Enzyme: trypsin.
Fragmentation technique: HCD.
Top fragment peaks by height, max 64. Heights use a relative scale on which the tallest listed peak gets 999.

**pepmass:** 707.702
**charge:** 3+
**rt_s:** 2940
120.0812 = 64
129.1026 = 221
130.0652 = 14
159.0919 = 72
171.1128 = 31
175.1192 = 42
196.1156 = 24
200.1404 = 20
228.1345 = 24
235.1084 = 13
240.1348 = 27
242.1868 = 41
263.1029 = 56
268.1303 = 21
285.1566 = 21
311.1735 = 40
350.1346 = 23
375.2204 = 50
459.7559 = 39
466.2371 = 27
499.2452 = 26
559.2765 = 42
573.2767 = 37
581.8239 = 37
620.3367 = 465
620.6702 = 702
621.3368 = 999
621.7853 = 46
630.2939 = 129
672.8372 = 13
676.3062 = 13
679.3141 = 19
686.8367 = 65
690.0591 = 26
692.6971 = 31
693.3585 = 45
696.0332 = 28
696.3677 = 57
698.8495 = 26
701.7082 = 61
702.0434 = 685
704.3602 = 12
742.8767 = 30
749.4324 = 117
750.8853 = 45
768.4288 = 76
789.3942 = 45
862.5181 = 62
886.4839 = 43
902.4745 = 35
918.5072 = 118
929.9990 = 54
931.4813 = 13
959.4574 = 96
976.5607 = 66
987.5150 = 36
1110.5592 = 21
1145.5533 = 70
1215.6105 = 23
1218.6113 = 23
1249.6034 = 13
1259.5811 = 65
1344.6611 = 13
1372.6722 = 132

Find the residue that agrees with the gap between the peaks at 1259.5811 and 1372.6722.
The observed gap, 113.0911, agrees with the residue mass of leucine or isoleucine (L/I), 113.0841.

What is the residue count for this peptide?
Its length is 17 residues.

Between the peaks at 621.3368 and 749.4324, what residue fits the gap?
The gap amounts to 128.0956; the matching residue is lysine (K) at residue mass 128.0950.

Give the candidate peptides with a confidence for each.
1. FDSPERNLWNLKPFTTR (confidence 0.99)

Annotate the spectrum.
m/z 175.1192: y1
m/z 621.3368: y5
m/z 311.1735: y5^2
m/z 749.4324: y6
m/z 375.2204: y6^2
m/z 862.5181: y7
m/z 976.5607: y8
m/z 581.8239: y9^2
m/z 886.4839: y14^2
m/z 929.9990: y15^2
m/z 620.3367: y15^3
m/z 987.5150: y16^2
m/z 263.1029: b2
m/z 350.1346: b3
m/z 959.4574: b8
m/z 1145.5533: b9
m/z 573.2767: b9^2
m/z 1259.5811: b10
m/z 630.2939: b10^2
m/z 1372.6722: b11
m/z 686.8367: b11^2
m/z 750.8853: b12^2
m/z 621.7853: b10-NH3^2
m/z 235.1084: a2
m/z 200.1404: int(NL-CO)
m/z 228.1345: int(NL)
m/z 242.1868: int(LK)
m/z 120.0812: Imm-F
m/z 159.0919: Imm-W
m/z 620.6702: y15^3+i